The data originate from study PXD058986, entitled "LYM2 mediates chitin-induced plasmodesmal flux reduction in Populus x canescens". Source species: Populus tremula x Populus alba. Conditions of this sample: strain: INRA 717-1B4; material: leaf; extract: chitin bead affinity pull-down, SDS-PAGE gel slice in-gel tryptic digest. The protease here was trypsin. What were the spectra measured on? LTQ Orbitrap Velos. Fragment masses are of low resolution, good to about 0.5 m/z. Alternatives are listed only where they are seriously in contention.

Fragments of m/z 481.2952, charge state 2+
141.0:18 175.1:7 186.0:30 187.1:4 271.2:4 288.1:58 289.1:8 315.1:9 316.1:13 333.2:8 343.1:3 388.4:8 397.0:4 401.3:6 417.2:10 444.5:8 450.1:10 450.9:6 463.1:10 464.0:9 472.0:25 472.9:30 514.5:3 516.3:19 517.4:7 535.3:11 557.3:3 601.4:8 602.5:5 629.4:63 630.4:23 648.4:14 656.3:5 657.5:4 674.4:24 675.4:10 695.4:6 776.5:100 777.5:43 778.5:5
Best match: [Carbamidomethyl]-KFLVELR (80%); else K[Carbamidomethyl]FLVELR (10%)
Same sequence; the site is what is uncertain.
Measured neutral mass: 960.576 Da
Assigned peaks (top candidate): 776.5: y6 | 629.4: y5 | 288.1: y2 | 777.5: y6+i | 186.0: b1 | 674.4: b5 | 630.4: y5+i | 516.3: y4 | 316.1: b2-NH3 | 675.4: b5+i | 417.2: y3 | 315.1: b2-H2O or y5(2+) | 333.2: b2 | 175.1: y1 | 656.3: b5-H2O | 271.2: y2-NH3